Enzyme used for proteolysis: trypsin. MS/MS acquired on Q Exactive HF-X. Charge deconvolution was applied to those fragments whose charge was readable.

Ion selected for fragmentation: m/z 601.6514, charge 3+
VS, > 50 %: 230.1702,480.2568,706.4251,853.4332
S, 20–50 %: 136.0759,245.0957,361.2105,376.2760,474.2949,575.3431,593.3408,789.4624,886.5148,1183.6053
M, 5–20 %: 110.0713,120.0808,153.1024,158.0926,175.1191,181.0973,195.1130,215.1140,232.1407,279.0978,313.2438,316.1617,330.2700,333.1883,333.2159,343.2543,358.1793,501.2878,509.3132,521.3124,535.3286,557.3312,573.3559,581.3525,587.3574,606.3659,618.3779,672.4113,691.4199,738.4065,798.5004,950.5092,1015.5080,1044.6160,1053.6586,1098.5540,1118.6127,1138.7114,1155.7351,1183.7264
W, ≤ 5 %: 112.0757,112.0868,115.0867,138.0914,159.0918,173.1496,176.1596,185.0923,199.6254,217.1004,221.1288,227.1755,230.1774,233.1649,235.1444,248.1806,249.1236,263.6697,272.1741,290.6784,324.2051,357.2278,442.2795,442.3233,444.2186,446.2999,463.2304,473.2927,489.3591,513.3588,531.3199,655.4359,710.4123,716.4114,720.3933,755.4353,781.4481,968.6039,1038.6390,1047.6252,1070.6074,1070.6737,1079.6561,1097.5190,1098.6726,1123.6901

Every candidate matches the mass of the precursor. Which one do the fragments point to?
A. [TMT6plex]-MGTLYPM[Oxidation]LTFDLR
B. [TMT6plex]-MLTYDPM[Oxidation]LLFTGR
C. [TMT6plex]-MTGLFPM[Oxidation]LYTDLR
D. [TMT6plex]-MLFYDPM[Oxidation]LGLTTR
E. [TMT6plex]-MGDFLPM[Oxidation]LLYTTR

B - [TMT6plex]-MLTYDPM[Oxidation]LLFTGR. Ion types: b and y; matched: 2 for A, 13 for B, 2 for C, 3 for D and 2 for E.

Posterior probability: 0.99
Marked peaks: 112.09 = imm R-17, 120.08 = imm F, 136.08 = imm Y, 158.09 = y1-17, 175.12 = y1, 215.11 = y2-17, 217.10 = internal PM[Oxidation]-28, 221.13 = internal FT-28, 227.18 = internal LL, 230.17 = cleaved tag, 232.14 = y2, 245.10 = internal PM[Oxidation], 249.12 = internal FT, 279.10 = internal YD, 316.16 = y3-17, 333.19 = y3, 333.22 = a1, 358.18 = internal PM[Oxidation]L, 361.21 = b1, 446.30 = a2, 463.23 = y4-17, 474.29 = b2, 480.26 = y4, 557.33 = b3-18, 575.34 = b3, 593.34 = y5, 706.43 = y6, 710.41 = a4, 720.39 = b4-18, 738.41 = b4, 789.46 = y7-64, 853.43 = b5, 886.51 = y8-64, 950.51 = y8, 1097.52 = b7